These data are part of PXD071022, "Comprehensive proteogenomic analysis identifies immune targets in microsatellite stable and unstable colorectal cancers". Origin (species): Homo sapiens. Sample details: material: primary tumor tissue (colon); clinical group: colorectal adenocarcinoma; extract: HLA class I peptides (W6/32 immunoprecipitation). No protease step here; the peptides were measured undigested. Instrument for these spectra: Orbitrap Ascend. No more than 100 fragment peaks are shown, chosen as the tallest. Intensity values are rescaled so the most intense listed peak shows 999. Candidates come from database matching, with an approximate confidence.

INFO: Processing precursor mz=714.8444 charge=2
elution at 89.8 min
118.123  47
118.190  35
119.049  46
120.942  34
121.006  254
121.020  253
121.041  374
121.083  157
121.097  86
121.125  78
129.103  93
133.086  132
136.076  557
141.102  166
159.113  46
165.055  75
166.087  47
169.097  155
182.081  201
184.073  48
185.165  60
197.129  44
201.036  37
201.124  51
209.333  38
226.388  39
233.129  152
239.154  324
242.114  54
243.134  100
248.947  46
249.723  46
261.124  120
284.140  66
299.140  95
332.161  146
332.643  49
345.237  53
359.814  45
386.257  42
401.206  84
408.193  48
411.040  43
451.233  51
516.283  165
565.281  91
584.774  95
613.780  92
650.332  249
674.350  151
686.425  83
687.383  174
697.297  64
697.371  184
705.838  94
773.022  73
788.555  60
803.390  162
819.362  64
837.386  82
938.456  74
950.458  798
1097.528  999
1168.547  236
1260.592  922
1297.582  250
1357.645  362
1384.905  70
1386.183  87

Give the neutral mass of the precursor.
Result 1427.674 Da; calc: (m/z − 1.00728) × 2.

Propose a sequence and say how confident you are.
APYFFERQEEL - confident, 99%

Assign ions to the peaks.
[(136.076, "Imm-Y"), (141.102, "a2"), (169.097, "b2"), (233.129, "int(PY-CO)"), (243.134, "y2-H2O"), (261.124, "int(PY)"), (332.161, "b3"), (408.193, "int(PYF)"), (584.774, "b9^2"), (674.350, "y5"), (705.838, "precursor-H2O^2"), (803.390, "y6"), (950.458, "y7"), (1097.528, "y8"), (1168.547, "b9"), (1260.592, "y9"), (1297.582, "b10"), (1357.645, "y10")]

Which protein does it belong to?
Integrin alpha-7 (ITGA7, Q13683), residues 385 to 395.

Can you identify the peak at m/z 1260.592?
m/z 1260.592 is labelled y9, which refers to the last 9 residues (YFFERQEEL), charge 1+.